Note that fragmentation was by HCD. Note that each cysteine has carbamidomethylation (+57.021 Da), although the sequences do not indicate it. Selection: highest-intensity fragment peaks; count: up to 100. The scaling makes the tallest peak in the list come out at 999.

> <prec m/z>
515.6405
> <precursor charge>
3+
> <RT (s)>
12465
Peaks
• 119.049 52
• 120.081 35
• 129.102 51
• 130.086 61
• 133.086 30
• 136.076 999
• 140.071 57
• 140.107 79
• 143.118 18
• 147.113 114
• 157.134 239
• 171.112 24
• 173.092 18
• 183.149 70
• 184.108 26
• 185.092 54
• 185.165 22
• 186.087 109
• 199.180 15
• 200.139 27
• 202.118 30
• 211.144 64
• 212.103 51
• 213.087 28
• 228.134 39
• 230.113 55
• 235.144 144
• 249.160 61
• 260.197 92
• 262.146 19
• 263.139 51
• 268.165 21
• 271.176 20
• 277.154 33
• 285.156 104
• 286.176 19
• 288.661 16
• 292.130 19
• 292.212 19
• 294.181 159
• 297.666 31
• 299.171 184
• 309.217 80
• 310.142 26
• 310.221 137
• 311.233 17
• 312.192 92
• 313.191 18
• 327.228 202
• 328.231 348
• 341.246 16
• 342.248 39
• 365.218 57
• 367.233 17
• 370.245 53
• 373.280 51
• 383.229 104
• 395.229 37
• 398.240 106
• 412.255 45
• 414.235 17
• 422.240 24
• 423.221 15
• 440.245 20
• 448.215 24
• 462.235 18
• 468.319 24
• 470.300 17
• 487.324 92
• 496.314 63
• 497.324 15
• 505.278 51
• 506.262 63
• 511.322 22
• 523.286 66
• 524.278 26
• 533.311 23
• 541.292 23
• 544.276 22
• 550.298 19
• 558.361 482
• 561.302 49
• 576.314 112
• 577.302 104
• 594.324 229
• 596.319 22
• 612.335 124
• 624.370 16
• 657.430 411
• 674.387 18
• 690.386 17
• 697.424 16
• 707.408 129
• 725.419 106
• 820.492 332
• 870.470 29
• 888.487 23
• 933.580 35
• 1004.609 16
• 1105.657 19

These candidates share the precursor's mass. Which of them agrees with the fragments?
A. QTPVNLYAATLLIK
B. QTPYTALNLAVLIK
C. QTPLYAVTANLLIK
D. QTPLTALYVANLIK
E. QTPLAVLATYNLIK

(D)
Match counts for b and y ions: 4 for A, 4 for B, 6 for C, 16 for D and 7 for E.

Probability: 0.99
Peak annotations: 129.102 y1-H2O; 130.086 y1-NH3; 136.076 immonium Y; 143.118 internal VA-CO; 147.113 y1; 171.112 internal VA; 173.092 internal TA; 183.149 internal PL-CO; 186.087 internal AN; 200.139 internal NL-CO; 202.118 a2; 211.144 internal PL; 212.103 b2-H2O; 213.087 b2-NH3; 228.134 internal NL; 230.113 b2; 235.144 internal YV-CO; 249.160 internal LY-CO; 260.197 y2; 263.139 internal YV; 268.165 internal LTA-H2O; 277.154 internal LY; 285.156 internal VAN; 286.176 internal LTA; 294.181 internal TPL-H2O; 299.171 a3; 310.142 b3-NH3; 312.192 internal TPL; 373.280 y3; 383.229 internal PLTA; 398.240 internal VANL; 412.255 a4; 422.240 b4-H2O; 423.221 b4-NH3; 440.245 b4; 448.215 internal YVAN; 470.300 y4-NH3; 487.324 y4; 496.314 internal PLTAL; 523.286 b5-H2O; 541.292 b5; 558.361 y5; 594.324 b6-H2O; 612.335 b6; 657.430 y6; 697.424 a7; 707.408 b7-H2O; 725.419 b7; 820.492 y7; 870.470 b8-H2O; 888.487 b8; 933.580 y8; 1004.609 y9; 1105.657 y10